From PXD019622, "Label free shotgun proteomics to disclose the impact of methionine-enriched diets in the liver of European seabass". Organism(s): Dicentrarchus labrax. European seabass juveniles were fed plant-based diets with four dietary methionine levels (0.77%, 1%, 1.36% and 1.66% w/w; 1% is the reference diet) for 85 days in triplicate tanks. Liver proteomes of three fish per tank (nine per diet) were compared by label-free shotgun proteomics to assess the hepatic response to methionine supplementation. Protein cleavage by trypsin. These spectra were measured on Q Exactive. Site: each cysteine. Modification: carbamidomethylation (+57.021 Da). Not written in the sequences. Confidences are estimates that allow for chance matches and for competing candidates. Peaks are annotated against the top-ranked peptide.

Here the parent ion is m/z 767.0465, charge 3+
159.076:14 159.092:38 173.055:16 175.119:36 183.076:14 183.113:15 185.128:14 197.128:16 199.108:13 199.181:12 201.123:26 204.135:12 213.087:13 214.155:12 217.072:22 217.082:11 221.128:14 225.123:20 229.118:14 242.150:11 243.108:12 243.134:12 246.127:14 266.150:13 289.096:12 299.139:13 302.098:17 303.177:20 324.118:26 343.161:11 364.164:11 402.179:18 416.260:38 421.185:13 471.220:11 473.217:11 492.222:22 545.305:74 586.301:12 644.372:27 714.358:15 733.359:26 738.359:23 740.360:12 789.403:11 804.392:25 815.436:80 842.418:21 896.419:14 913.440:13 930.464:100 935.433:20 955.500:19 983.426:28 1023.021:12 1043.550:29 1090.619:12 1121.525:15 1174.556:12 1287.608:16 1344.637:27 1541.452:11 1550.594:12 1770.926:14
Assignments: y1+ +R (175.119), y2+ +Q (303.177), y3+ +L (416.260), y4+ +E (545.305), y5+ +V (644.372), y7+ +GN (815.436), y8+ +D (930.464), y9+ +L (1043.550), y11+ +DE (1287.608), y12+ +G (1344.637), b2+ +LA (185.128), b4+ +QC (473.217), b5+ +L (586.301), b6+ +Q (714.358), b7+ +Q (842.418), b8+ +I (955.500), y8-NH3+ (913.440), GD internal (173.055), LD-CO internal (201.123), LQ-CO internal (214.155), EL-H2O internal (225.123), LD internal (229.118), LQ internal (242.150), EL internal (243.134), QC internal (289.096), GDE internal (302.098), NVE internal (343.161), QCL internal (402.179)
Ranked matches:
- LAQCLQQIGDELDGNVELQR (firm, 99%)
Formula: C95H159N29O35S | Monoisotopic mass: 2298.1274 Da | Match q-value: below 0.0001